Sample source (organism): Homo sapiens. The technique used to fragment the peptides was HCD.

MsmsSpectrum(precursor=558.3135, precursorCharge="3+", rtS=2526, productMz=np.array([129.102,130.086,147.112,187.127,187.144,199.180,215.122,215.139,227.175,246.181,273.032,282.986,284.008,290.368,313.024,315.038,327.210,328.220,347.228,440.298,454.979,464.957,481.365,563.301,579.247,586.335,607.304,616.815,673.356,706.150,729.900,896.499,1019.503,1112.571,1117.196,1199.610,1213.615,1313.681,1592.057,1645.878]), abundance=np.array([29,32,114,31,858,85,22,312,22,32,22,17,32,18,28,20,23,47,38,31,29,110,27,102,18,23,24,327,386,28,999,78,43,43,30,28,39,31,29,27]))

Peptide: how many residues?
A total of 15 residues.

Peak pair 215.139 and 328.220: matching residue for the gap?
The separation is 113.081, consistent with leucine or isoleucine (L/I) at residue mass 113.084.

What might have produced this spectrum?
TLLIGRPPFDTDTVK
Assignment confidence: near certain
Lower-ranked matches: -

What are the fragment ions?
129.10 -> y1-H2O, 130.09 -> y1-NH3, 147.11 -> y1, 187.14 -> a2, 199.18 -> internal LL-CO, 215.14 -> b2, 227.18 -> internal LL, 246.18 -> y2, 327.21 -> internal IGR, 328.22 -> b3, 347.23 -> y3, 440.30 -> internal LIGR, 563.30 -> y5, 616.82 -> y11++, 673.36 -> y12++, 729.90 -> y13++, 1019.50 -> y9